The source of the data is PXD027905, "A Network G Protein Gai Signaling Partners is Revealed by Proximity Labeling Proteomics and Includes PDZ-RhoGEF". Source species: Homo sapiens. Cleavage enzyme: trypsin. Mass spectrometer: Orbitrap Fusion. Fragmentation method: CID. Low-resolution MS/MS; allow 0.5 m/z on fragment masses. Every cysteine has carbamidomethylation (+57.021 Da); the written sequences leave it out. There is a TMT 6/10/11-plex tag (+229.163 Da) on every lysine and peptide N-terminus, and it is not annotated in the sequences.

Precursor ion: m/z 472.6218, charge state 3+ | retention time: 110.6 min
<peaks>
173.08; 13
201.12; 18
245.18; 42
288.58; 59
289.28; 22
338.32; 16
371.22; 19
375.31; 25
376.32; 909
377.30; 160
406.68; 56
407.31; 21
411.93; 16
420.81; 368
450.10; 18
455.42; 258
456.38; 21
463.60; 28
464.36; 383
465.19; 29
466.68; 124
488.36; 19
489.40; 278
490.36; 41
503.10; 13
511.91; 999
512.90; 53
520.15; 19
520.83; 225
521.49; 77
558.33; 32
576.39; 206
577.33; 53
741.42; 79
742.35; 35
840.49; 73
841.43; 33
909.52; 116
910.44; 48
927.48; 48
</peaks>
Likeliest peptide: LEGPDVSLK
Confidence: 0.99
Alternative assignments: none
PTMs: only the fixed ones
Elemental formula: C58[13C]8H112N12[15N]2O19
Share of listed intensity explained: 89%
Protein: Neuroblast differentiation-associated protein AHNAK (AHNAK, Q09666)
Location: 5273-5281
Taxon: Homo sapiens
Order not fixed by the main ion series: L1-D5
What each peak is: 245.18 [y2++] | 376.32 [y1] | 377.30 [y1 isotope] | 420.81 [b6++] | 455.42 [b7-H2O++] | 464.36 [b7++] | 466.68 [precursor-H2O+++] | 489.40 [y2] | 490.36 [y2 isotope] | 511.91 [b8-H2O++] | 520.83 [b8++] | 558.33 [y3-H2O] | 576.39 [y3] | 577.33 [y3 isotope] | 741.42 [b5] | 742.35 [b5 isotope] | 840.49 [b6] | 841.43 [b6 isotope] | 909.52 [b7-H2O] | 910.44 [b7-H2O isotope] | 927.48 [b7]